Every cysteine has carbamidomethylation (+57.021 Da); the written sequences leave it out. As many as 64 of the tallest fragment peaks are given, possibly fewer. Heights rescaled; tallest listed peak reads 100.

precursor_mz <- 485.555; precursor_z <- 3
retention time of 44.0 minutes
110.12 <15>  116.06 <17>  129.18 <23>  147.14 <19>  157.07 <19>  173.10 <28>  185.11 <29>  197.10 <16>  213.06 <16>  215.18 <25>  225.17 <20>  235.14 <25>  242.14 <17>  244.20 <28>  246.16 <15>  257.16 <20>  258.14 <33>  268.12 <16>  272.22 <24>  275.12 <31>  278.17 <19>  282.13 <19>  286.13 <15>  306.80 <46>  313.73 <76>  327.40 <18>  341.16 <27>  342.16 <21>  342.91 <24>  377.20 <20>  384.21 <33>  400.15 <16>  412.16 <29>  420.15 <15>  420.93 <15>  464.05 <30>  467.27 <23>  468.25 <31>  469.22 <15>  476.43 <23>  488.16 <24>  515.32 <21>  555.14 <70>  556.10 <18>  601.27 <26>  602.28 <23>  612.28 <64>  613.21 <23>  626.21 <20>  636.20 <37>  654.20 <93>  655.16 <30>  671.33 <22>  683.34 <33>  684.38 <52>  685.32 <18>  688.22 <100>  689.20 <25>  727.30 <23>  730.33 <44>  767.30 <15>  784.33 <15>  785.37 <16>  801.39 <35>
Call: HPCCVLSNPDQK
Chance of being right: 0.99
Could also be: none found
Intensity explained: 38%; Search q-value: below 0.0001; Observed mass: 1453.643 Da
Peak labels: 147.14 is y1 +K, 275.12 is y2 +Q, 244.20 is y4(2+) +PD, 601.27 is y5 +N, 688.22 is y6 +S, 801.39 is y7 +L, 235.14 is b2 +HP, 555.14 is b4 +CC, 278.17 is b4(2+), 654.20 is b5 +V, 767.30 is b6 +L, 384.21 is b6(2+), 257.16 is y2-18, 258.14 is y2-17, 636.20 is b5-18, 626.21 is a5, 556.10 is b4 isotope, 655.16 is b5 isotope, 689.20 is y6 isotope

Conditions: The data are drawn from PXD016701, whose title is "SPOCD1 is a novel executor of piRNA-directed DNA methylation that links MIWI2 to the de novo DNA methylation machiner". Taxon: Mus musculus. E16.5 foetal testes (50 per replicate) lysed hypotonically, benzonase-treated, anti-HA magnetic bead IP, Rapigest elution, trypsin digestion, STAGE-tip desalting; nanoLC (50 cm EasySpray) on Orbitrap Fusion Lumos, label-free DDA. The sample was digested using trypsin. Instrument: Orbitrap Fusion Lumos, HCD. Expect fragment mass errors of up to 0.5 m/z.